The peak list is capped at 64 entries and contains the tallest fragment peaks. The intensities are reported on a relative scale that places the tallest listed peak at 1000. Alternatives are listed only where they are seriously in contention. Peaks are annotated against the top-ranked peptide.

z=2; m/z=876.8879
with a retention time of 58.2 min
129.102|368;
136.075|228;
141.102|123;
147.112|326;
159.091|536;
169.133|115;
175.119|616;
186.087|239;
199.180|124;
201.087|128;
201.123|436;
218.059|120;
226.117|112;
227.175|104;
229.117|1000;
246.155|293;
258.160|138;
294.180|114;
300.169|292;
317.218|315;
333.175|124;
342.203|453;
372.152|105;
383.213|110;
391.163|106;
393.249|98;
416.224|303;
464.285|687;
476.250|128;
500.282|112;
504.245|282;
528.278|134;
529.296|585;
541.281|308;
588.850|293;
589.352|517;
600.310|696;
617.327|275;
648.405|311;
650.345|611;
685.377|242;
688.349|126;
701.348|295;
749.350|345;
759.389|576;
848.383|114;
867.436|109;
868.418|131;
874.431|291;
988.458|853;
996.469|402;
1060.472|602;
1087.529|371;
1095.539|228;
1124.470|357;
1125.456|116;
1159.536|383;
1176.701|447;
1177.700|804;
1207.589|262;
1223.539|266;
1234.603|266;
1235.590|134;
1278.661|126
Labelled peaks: y1 +R = 175.119, y3 +AH = 383.213, y5 +GT = 541.281, y6 +F = 688.349, y7 +A = 759.389, y8 +D = 874.431, y9 +N = 988.458, y10 +V = 1087.529, y11 +F = 1234.603, b2 +AN = 186.087, b4 +AD = 372.152
Best match: ANADM(ox)FVNDAFGTAHR, secure
Modified residues: oxidation on M5; Molecular formula: C74H109N23O25S; Error: -4.2 ppm; Share of listed intensity explained: 19%; Cleavages seen: 11 of 15; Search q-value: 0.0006; Protein: Phosphoglycerate kinase (PANT1444_LOCUS16923, A0A7S0F4H3); Location: 174-189; Organism: Phaeocystis antarctica; Neutral mass: 1751.761 Da; Residues the ladder does not order: A1-N2, A3-D4, G12-T13, A14-H15

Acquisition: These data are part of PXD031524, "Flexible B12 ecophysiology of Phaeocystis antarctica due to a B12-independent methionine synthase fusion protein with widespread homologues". The biological material was derived from Phaeocystis antarctica. Peptides were produced with trypsin as the protease. The instrument used was Q Exactive.